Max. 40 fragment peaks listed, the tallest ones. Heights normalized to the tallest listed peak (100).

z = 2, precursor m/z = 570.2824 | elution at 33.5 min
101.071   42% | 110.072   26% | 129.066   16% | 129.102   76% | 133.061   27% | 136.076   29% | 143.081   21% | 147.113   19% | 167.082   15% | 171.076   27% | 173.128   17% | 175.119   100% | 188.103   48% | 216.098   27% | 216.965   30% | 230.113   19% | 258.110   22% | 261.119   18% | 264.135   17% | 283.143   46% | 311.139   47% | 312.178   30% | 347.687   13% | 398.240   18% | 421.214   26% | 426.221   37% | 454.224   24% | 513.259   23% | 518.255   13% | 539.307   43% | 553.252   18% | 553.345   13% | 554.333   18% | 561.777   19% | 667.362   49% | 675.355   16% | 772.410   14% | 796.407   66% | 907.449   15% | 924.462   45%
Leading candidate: NTQEQLNHR, probability 99%
Modifications: none
Elemental formula: C45H74N18O17
Monoisotopic mass: 1138.5479 Da
Explained intensity: 51%
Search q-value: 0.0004
Source protein: Spectrin beta chain, non-erythrocytic 2 (SPTBN2, O15020)
Location: 931-939
Taxon: Homo sapiens
Measured neutral mass: 1138.550 Da
Residues the ladder does not order: none
Peak identities: {"y1": 175.119, "y6": 796.407, "y5": 667.362, "a2": 188.103, "y7": 924.462, "y4": 539.307, "immonium Q": 101.071, "y3": 426.221, "y2": 312.178, "b2": 216.098, "immonium H": 110.072, "y7-NH3^2+": 454.224, "y8^2+": 513.259, "int(QE)": 258.110, "int(TQ)": 230.113}

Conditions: The analysed material came from Homo sapiens. Sample conditions: material: brain tissue; clinical group: idiopathic Parkinson's disease. Proteins were cut into peptides with trypsin. How were the spectra acquired? On Q Exactive HF, using HCD.